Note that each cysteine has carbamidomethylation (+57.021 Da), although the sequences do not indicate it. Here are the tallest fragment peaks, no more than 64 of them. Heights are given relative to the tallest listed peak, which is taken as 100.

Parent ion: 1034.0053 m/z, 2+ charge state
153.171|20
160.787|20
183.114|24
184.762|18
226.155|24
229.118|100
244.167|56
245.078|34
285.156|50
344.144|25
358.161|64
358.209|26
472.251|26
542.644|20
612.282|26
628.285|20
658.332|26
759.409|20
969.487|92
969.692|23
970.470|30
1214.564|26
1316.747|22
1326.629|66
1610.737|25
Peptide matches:
  LDEVNGLLEDPDVWNNPK (confidence 99%)
Chemical formula: C91H139N23O32
Error: +0.2 ppm
Matched intensity: 70%
Cleavages seen: 8 of 17
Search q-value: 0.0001
Observed mass: 2065.996 Da
Fragment annotation:
  226.155 y2-H2O+
  229.118 b2+
  244.167 y2+
  245.078 internal DE
  285.156 internal NGL
  344.144 internal DEV
  358.161 b3+
  358.209 y3+
  472.251 y4+
  612.282 internal PDVWN
  658.332 y5+
  969.487 y8+
  1326.629 y11+

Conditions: Organism of origin: Cupriavidus necator H16. Proteolysis was carried out with trypsin. Measured on Q Exactive HF. Fragment m/z values are singly charged equivalents where a charge could be assigned, and as recorded otherwise.